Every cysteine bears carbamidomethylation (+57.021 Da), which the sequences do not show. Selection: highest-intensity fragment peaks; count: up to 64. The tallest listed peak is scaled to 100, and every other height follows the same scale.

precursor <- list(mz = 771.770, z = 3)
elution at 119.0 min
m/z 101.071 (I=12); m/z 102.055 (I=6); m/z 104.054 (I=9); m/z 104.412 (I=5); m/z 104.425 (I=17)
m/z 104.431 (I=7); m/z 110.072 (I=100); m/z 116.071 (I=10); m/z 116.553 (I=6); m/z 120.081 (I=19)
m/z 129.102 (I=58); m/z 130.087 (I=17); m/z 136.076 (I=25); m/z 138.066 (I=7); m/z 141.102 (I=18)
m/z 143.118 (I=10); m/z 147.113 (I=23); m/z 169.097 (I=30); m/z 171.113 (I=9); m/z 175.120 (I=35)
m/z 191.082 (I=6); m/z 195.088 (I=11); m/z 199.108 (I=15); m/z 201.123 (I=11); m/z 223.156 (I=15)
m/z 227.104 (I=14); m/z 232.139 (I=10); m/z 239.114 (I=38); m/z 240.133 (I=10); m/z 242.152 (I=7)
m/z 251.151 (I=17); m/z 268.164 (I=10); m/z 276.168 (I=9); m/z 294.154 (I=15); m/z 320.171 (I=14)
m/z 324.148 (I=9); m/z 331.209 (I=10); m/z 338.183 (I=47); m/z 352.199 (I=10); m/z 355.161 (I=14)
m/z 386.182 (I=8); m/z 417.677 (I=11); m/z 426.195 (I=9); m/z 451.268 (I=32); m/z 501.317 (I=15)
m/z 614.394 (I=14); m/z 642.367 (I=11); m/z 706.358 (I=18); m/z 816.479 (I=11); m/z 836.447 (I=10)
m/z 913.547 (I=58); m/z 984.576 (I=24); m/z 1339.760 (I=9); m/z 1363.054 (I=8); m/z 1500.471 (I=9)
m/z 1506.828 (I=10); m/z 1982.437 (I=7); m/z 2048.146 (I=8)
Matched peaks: 101.071: imm. Q; 102.055: imm. E; 110.072: imm. H; 175.120: y(1); 201.123: b(2); 232.139: y(2); 320.171: b(3)-H2O; 331.209: y(3); 338.183: b(3); 352.199: internal THI; 355.161: internal PEQ; 426.195: internal APEQ; 451.268: b(4); 501.317: y(5); 614.394: y(6); 816.479: y(8); 913.547: y(9); 984.576: y(10); 1506.828: y(15)
Rank 1: VTHIVEKPAPEQAPTTLAVVGR
Est. probability: 99%
Not ruled out: none found
Share of listed intensity explained: 45%
Bond coverage: 12 of 21
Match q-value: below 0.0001
Protein: UTP--glucose-1-phosphate uridylyltransferase (galU_2, A0ABR4RAU0)
Protein's organism: Bordetella bronchiseptica

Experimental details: Organism: Bordetella bronchiseptica. Conditions of this sample: material: cells; medium: Stainer-Scholte medium. The proteins underwent trypsin digestion. Data were collected on Q Exactive.